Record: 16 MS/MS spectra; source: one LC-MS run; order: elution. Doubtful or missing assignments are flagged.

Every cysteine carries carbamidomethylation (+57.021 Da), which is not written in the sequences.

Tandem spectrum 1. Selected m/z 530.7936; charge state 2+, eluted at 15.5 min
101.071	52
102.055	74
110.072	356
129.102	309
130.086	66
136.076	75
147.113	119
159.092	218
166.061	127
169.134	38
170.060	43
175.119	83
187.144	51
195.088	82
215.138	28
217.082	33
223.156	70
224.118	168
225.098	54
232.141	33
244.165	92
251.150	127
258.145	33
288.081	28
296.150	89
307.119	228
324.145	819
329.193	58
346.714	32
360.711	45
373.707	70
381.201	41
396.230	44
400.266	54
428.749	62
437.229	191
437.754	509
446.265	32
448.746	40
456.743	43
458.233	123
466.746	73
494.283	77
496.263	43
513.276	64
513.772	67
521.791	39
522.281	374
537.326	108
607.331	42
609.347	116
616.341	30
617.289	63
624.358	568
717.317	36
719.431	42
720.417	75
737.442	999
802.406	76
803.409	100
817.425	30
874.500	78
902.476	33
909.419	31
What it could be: {"WHLSHRPK": "confident, 99%"}
Modified residues: none
Bond coverage: 7 of 7
Fragment assignments: {"imm. H": 110.07, "y1-H2O": 129.10, "y1-NH3": 130.09, "y1": 147.11, "imm. W": 159.09, "internal HL-CO": 223.16, "internal SH": 225.10, "y2": 244.17, "internal HL": 251.15, "a2": 296.15, "b2": 324.15, "y6-NH3 2+": 360.71, "internal SHR": 381.20, "y3": 400.27, "y7-H2O 2+": 428.75, "b3": 437.23, "y7 2+": 437.75, "internal LSHR": 494.28, "precursor-H2O 2+": 521.79, "precursor-NH3 2+": 522.28, "y4": 537.33, "y5-NH3": 607.33, "y5": 624.36, "y6-H2O": 719.43, "y6-NH3": 720.42, "y6": 737.44, "b6": 817.43, "y7": 874.50}

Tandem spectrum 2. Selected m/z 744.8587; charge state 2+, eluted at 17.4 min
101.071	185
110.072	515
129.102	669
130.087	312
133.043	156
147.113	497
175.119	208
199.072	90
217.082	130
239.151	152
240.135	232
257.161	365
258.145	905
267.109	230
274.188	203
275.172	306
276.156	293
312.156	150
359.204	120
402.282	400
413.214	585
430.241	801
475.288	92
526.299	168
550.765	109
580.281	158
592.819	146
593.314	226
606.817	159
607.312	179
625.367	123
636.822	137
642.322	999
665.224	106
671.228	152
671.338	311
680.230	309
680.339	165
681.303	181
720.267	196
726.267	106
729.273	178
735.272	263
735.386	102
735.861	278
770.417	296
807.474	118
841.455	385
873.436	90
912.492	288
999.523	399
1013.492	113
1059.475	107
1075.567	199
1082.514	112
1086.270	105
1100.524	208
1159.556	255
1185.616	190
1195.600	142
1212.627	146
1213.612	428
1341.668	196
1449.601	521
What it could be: {"ESLCSAAKPDAPSR": "confident, 99%"}
Modified residues: only the fixed ones
Bond coverage: 11 of 13
Fragment assignments: {"imm. C(cam)": 133.04, "y1": 175.12, "b2-H2O": 199.07, "b2": 217.08, "b3-H2O": 312.16, "y3": 359.20, "y4-NH3": 413.21, "y4": 430.24, "y11 2+": 580.28, "y12 2+": 636.82, "y6": 642.32, "y13-H2O 2+": 671.34, "y13 2+": 680.34, "precursor-H2O 2+": 735.86, "y7": 770.42, "y8": 841.46, "y9": 912.49, "y10": 999.52, "b10": 1059.48, "y11": 1159.56, "y13-H2O": 1341.67}

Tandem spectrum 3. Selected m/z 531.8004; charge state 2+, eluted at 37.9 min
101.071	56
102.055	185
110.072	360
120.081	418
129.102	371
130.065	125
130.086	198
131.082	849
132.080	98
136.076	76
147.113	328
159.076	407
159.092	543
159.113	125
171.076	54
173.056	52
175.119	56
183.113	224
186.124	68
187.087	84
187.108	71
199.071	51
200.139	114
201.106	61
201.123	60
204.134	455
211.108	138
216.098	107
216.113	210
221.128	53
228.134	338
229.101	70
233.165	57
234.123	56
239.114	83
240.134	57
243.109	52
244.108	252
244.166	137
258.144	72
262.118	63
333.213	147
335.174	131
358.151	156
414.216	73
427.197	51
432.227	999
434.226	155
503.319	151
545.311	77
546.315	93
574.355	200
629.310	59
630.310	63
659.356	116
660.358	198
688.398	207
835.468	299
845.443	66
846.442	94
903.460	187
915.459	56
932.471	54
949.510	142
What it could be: {"LNFNAGLSVK": "confident, 99%"}
Modified residues: none
Bond coverage: 7 of 9
Fragment assignments: {"imm. F": 120.08, "y1-H2O": 129.10, "y1-NH3": 130.09, "y1": 147.11, "a2": 200.14, "b2-NH3": 211.11, "b2": 228.13, "internal GLS-H2O": 240.13, "internal NAG": 243.11, "internal GLS": 258.14, "y3": 333.21, "y5": 503.32, "y6": 574.36, "y7": 688.40, "y8": 835.47, "y9": 949.51}

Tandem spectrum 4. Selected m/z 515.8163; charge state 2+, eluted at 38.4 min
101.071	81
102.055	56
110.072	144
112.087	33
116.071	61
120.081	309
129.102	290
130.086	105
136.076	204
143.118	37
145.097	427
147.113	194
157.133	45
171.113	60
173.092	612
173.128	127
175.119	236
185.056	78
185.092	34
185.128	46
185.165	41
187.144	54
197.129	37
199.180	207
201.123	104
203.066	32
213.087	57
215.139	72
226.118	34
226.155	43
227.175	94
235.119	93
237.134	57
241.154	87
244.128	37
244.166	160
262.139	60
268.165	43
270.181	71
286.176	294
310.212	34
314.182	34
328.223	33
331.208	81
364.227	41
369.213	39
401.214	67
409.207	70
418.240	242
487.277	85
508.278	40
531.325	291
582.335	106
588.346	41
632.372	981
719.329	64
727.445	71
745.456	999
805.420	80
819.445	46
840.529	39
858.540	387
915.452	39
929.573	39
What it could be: {"TAILTISGVR": "confident, 99%"}
Modified residues: none
Bond coverage: 8 of 9
Fragment assignments: {"imm. R-NH3": 112.09, "a2": 145.10, "internal AI-CO": 157.13, "b2": 173.09, "internal IS-CO": 173.13, "y1": 175.12, "internal AI": 185.13, "internal LT-CO": 187.14, "internal LT-H2O": 197.13, "internal IL-CO": 199.18, "internal IS": 201.12, "internal LT": 215.14, "internal SGV-H2O": 226.12, "internal IL": 227.18, "internal SGV": 244.13, "b3-H2O": 268.17, "b3": 286.18, "internal ILT-H2O": 310.21, "y3-NH3": 314.18, "internal ILT": 328.22, "y3": 331.21, "y7-H2O 2+": 364.23, "y4-NH3": 401.21, "y4": 418.24, "y5": 531.33, "y6": 632.37, "y7-H2O": 727.45, "y7": 745.46, "y8-H2O": 840.53, "y8": 858.54, "y9": 929.57}

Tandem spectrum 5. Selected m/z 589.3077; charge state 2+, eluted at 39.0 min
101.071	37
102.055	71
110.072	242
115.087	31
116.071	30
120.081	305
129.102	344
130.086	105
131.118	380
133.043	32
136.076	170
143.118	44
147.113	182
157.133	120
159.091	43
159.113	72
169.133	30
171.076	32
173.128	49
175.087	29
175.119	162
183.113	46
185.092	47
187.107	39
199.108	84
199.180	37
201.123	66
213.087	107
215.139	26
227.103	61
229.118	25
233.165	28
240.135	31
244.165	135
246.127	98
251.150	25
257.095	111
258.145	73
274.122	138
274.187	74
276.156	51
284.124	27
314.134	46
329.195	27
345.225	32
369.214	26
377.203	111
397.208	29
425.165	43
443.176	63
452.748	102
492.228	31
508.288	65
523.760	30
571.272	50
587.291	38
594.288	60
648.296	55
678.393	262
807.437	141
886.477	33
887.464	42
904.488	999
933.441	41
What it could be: {"LCPEGLYGIR": "confident, 99%"}
Modified residues: only the fixed ones
Bond coverage: 6 of 9
Fragment assignments: {"imm. E": 102.06, "imm. C(cam)": 133.04, "imm. Y": 136.08, "y1": 175.12, "a2": 246.13, "b2": 274.12, "internal PEG": 284.12, "y3": 345.23, "internal PEGL": 397.21, "y8 2+": 452.75, "y4": 508.29, "y9-H2O 2+": 523.76, "y6": 678.39, "y7": 807.44, "y8-H2O": 886.48, "y8-NH3": 887.46, "y8": 904.49}

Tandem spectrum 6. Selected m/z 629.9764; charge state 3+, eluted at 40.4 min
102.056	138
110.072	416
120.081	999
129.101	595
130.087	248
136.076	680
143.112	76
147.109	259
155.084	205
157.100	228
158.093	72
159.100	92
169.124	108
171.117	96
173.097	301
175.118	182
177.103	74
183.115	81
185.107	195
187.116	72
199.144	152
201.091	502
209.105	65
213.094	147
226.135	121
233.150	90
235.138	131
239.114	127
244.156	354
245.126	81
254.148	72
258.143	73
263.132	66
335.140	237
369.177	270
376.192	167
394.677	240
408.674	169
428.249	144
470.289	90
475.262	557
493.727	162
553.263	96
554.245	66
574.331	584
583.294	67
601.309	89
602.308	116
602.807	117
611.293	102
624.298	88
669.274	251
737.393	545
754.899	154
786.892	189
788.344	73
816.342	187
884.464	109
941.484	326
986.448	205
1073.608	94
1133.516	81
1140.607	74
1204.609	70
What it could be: {"EPAHHDFLGFYVVNSR": "probable, 90%"}
Modified residues: none
Bond coverage: 7 of 15
Fragment assignments: {"a1": 102.06, "imm. H": 110.07, "imm. F": 120.08, "imm. Y": 136.08, "y1-NH3": 158.09, "y1": 175.12, "internal VV": 199.14, "internal AH": 209.11, "y2-NH3": 245.13, "b6-H2O 2+": 335.14, "y3": 376.19, "b7-H2O 2+": 408.67, "y4": 475.26, "b9-H2O 2+": 493.73, "b5-H2O": 554.25, "y5": 574.33, "precursor-NH3 3+": 624.30, "b6-H2O": 669.27, "y6": 737.39, "y13-H2O 2+": 786.89, "b7-H2O": 816.34, "y7": 884.46, "y8": 941.48, "b9-H2O": 986.45, "b10-H2O": 1133.52}

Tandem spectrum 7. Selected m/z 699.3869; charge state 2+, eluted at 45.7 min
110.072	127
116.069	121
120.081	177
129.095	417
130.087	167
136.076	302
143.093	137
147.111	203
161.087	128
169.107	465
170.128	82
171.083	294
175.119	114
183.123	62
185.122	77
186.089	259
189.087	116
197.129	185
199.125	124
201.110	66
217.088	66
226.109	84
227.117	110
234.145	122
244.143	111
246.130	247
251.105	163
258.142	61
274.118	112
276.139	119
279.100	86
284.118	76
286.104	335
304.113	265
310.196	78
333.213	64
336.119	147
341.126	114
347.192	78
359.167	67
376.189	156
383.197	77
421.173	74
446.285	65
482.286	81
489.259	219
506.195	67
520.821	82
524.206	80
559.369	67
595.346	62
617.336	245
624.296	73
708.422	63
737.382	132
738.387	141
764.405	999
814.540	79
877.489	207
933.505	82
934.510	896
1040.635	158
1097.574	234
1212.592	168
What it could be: {"GQGDPEGVVLLVSK": "probable, 90%"}
Modified residues: none
Bond coverage: 6 of 13
Fragment assignments: {"y1-NH3": 130.09, "y1": 147.11, "b2": 186.09, "y2": 234.15, "y3": 333.21, "y10 2+": 520.82, "y8": 814.54, "y10": 1040.64}

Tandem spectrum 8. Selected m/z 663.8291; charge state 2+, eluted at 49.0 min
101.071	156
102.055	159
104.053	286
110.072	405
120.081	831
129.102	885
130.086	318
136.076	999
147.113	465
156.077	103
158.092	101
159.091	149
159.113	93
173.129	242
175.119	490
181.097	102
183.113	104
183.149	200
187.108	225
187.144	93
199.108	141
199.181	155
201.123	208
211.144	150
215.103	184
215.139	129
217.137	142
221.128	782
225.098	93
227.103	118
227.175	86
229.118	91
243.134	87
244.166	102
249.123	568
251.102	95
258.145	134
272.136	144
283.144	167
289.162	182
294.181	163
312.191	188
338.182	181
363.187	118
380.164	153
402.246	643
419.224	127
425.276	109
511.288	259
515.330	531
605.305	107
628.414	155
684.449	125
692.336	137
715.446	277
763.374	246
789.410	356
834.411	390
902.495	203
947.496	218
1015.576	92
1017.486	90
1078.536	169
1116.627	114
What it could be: {"TFMLAASWNGTK": "confident, 99%"}
Modified residues: none
Bond coverage: 8 of 11
Fragment assignments: {"imm. M": 104.05, "imm. F": 120.08, "y1-H2O": 129.10, "y1-NH3": 130.09, "y1": 147.11, "imm. W": 159.09, "a2": 221.13, "b2": 249.12, "b3": 380.16, "y4": 419.22, "y5": 605.31, "y6": 692.34, "y7": 763.37, "y8": 834.41, "y9": 947.50, "y10": 1078.54}

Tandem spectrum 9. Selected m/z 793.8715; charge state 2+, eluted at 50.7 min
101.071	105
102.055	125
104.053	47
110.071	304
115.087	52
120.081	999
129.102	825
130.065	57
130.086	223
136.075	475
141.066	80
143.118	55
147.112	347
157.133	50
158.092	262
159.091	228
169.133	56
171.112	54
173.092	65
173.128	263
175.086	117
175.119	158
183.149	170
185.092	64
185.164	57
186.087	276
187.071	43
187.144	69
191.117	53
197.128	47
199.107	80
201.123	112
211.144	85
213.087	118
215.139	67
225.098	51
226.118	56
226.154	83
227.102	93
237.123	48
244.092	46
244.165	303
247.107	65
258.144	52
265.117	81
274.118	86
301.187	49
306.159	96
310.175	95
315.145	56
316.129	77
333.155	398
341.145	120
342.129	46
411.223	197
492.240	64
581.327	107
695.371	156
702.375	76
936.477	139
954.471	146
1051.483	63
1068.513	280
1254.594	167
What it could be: {"NAFWNCVNGITYK": "confident, 99%"}
Modified residues: only the fixed ones
Bond coverage: 9 of 12
Fragment assignments: {"imm. F": 120.08, "y1-H2O": 129.10, "y1-NH3": 130.09, "imm. Y": 136.08, "internal GI-CO": 143.12, "y1": 147.11, "a2": 158.09, "imm. W": 159.09, "internal GI": 171.11, "b2": 186.09, "internal IT-CO": 187.14, "internal IT-H2O": 197.13, "internal IT": 215.14, "internal TY-CO": 237.12, "internal TY-H2O": 247.11, "internal TY": 265.12, "y2": 310.18, "b3-H2O": 315.15, "b3-NH3": 316.13, "b3": 333.16, "y3": 411.22, "y5": 581.33, "y6": 695.37, "y8": 954.47, "y9-NH3": 1051.48, "y9": 1068.51, "y10": 1254.59}

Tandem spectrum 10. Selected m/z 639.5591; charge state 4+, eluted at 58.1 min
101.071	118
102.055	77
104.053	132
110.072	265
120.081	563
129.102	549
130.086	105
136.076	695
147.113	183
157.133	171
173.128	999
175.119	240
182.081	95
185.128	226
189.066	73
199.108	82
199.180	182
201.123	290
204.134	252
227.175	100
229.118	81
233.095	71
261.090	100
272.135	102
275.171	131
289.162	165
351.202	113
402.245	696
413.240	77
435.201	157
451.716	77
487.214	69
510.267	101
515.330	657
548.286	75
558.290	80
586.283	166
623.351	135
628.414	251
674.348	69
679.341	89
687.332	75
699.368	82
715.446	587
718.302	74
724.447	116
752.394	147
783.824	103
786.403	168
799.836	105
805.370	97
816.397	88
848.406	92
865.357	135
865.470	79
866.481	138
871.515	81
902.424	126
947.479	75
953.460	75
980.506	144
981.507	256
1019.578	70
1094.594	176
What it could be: {"RPCFSSLVVDETYVPPPFSDDK": "possible, 60%"}
Fragment assignments: {"imm. E": 102.06, "imm. F": 120.08, "y1-H2O": 129.10, "y1-NH3": 130.09, "imm. Y": 136.08, "y1": 147.11, "y8 2+": 451.72, "b12-H2O 2+": 687.33, "b6-NH3": 718.30, "y7": 805.37, "b7": 848.41, "y8": 902.42, "b8": 947.48}
Looks chimeric with: LALDIEIATYR (2+, m/z 639.36): y1 175.12, b2 185.13, b4 413.24, y4 510.27, y5 623.35, y6 752.39, y8 980.51

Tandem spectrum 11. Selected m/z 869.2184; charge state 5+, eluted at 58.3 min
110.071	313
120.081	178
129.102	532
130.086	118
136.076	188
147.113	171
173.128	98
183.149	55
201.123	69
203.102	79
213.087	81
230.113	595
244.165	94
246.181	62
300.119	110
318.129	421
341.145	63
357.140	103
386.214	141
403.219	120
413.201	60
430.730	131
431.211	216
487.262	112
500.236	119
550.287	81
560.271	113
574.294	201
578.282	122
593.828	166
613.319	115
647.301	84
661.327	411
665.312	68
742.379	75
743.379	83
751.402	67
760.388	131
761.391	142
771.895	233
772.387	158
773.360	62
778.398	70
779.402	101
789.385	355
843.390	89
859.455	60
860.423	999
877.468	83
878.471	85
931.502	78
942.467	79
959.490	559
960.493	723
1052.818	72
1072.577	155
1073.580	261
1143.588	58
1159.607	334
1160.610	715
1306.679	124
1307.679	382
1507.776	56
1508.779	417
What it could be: {"GM(ox)SAQTHGLLGQFFHPFDFQVSDVHPGSDPTKPDATMVVK": "possible, 60%"}
Fragment assignments: {"imm. H": 110.07, "imm. F": 120.08, "y1-H2O": 129.10, "y1-NH3": 130.09, "y1": 147.11, "y3 2+": 173.13, "y2": 246.18, "y8 2+": 430.73, "y11 2+": 593.83, "y15 2+": 771.90, "b29 3+": 1052.82, "y10-NH3": 1072.58}

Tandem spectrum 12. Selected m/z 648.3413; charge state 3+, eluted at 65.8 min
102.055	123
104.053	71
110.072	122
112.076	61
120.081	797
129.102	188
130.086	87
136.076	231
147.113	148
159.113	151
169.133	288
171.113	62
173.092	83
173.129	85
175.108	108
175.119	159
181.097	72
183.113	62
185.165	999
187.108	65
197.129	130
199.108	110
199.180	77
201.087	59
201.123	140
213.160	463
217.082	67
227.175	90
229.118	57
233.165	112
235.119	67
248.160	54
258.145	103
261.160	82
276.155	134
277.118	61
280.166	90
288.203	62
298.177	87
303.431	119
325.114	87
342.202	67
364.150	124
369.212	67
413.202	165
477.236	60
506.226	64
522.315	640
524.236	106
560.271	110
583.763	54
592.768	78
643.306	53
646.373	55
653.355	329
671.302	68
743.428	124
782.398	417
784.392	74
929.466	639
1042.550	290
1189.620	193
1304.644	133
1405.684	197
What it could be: {"LVEPVTDFLFEMPHIR": "confident, 99%"}
Modified residues: none
Bond coverage: 12 of 15
Fragment assignments: {"imm. E": 102.06, "imm. M": 104.05, "imm. H": 110.07, "imm. F": 120.08, "internal PV-CO": 169.13, "internal VT-CO": 173.13, "y1": 175.12, "internal VT-H2O": 183.11, "a2": 185.17, "internal PV": 197.13, "internal VT": 201.12, "b2": 213.16, "internal TD": 217.08, "internal VE": 229.12, "internal FL-CO": 233.17, "internal PH": 235.12, "internal FL": 261.16, "internal FE": 277.12, "internal PVT-H2O": 280.17, "y2": 288.20, "internal PVT": 298.18, "b3": 342.20, "internal TDF": 364.15, "internal PVTD": 413.20, "internal TDFL": 477.24, "y4": 522.32, "internal PVTDF": 560.27, "y5": 653.36, "y6": 782.40, "y7": 929.47, "y8": 1042.55, "y9": 1189.62, "y10": 1304.64, "y11": 1405.68}

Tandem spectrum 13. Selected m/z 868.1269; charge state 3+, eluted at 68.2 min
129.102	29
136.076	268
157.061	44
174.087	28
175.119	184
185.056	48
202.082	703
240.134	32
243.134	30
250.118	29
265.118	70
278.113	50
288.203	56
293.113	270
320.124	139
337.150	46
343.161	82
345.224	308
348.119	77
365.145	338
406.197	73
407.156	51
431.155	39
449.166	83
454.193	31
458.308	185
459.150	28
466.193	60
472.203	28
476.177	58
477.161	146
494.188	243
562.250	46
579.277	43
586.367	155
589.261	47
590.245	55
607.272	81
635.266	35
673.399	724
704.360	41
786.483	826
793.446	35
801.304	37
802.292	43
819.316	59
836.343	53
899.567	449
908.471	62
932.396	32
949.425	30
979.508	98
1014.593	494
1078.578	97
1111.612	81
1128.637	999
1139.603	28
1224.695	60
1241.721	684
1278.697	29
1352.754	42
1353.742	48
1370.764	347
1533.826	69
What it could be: {"QKPQITEEQLETVVADFSGLLEK": "probable, 90%"}
Modified residues: none
Bond coverage: 5 of 22
Fragment assignments: {"y1-H2O": 129.10, "b2-NH3": 240.13, "y7": 793.45, "y8": 908.47, "y9": 979.51, "y10": 1078.58, "y12": 1278.70}
Looks chimeric with: SNYELNDILSQLGIR (2+, m/z 867.95): y1 175.12, b2 202.08, y2 288.20, y3 345.22, b3 365.15, y4 458.31, b4 494.19, y5 586.37, b5 607.27, y6 673.40, y7 786.48, b7 836.34, y8 899.57, b8 949.43, y9 1014.59, y10 1128.64, y11 1241.72, y12 1370.76, y13 1533.83

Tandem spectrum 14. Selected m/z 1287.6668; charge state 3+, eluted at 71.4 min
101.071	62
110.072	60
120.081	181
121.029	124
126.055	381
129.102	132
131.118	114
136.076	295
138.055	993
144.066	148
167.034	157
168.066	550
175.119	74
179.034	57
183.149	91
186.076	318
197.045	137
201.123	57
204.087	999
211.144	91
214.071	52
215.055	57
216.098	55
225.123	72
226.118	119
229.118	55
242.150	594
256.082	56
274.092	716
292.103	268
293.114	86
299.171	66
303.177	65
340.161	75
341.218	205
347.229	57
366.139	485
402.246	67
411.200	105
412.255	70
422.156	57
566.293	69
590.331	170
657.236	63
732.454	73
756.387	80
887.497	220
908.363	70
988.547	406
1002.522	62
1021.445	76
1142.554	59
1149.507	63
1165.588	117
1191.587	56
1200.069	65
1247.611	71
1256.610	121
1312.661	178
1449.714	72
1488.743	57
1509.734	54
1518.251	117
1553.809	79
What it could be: {"LQVASQELQQLLQYVQALHQEYFDPTTVGWTVK": "probable, 90%"}
Modified residues: none
Bond coverage: 8 of 32
Fragment assignments: {"imm. Q": 101.07, "imm. H": 110.07, "imm. F": 120.08, "y1-H2O": 129.10, "imm. Y": 136.08, "b2-NH3": 225.12, "b2": 242.15, "internal QVA": 299.17, "b3": 341.22, "y3": 347.23, "b4": 412.26, "y5": 590.33, "b7": 756.39, "y9": 988.55, "y20 2+": 1191.59}

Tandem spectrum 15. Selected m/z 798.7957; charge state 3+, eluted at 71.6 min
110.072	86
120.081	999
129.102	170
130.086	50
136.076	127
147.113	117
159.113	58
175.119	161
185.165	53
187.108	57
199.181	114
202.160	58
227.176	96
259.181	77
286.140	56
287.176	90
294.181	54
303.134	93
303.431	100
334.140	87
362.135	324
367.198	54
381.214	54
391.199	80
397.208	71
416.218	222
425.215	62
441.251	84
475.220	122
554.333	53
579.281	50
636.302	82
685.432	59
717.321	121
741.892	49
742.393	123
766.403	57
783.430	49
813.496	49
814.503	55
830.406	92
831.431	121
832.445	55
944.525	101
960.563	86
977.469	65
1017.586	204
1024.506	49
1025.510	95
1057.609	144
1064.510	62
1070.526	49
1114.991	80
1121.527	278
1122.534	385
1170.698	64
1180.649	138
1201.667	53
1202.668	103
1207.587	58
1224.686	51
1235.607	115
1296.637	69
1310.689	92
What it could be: {"LLNDLDVLTNLILLNYIFFK": "confident, 99%"}
Modified residues: none
Bond coverage: 10 of 19
Fragment assignments: {"imm. F": 120.08, "y1-H2O": 129.10, "y1-NH3": 130.09, "imm. Y": 136.08, "y1": 147.11, "a2": 199.18, "b2": 227.18, "y2": 294.18, "internal LNY": 391.20, "y6 2+": 416.22, "y3": 441.25, "y4": 554.33, "b7-NH3": 766.40, "b7": 783.43, "y6": 831.43, "y7": 944.53, "y8": 1057.61, "y9": 1170.70, "b11": 1224.69}

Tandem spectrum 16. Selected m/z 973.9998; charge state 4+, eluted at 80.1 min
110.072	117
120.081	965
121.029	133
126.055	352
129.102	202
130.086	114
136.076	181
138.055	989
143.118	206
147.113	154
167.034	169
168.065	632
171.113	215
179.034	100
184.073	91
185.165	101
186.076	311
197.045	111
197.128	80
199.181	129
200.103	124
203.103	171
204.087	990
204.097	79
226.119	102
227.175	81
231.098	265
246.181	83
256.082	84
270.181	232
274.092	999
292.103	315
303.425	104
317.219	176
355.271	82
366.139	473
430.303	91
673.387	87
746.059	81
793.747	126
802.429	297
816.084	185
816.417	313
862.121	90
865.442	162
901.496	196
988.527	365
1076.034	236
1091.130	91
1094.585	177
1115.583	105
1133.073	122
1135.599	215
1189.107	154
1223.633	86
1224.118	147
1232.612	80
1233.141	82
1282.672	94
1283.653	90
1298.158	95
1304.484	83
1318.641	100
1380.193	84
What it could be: {"TEVSTNHVLIYFEELTHHILSFFFSVEQDIAVK": "probable, 90%"}
Modified residues: none
Bond coverage: 15 of 32
Fragment assignments: {"imm. H": 110.07, "imm. F": 120.08, "y1-H2O": 129.10, "y1-NH3": 130.09, "imm. Y": 136.08, "y1": 147.11, "a2": 203.10, "b2": 231.10, "y2": 246.18, "y3": 317.22, "y4": 430.30, "y6": 673.39, "y7": 802.43, "y8": 901.50, "y9": 988.53, "b18 2+": 1076.03, "b10": 1094.59, "y10": 1135.60, "b20 2+": 1189.11, "b21-H2O 2+": 1223.63, "b21-NH3 2+": 1224.12, "b21 2+": 1232.61, "y11": 1282.67}

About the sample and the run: Protein digestion was performed with trypsin. Measured on Q Exactive HF-X.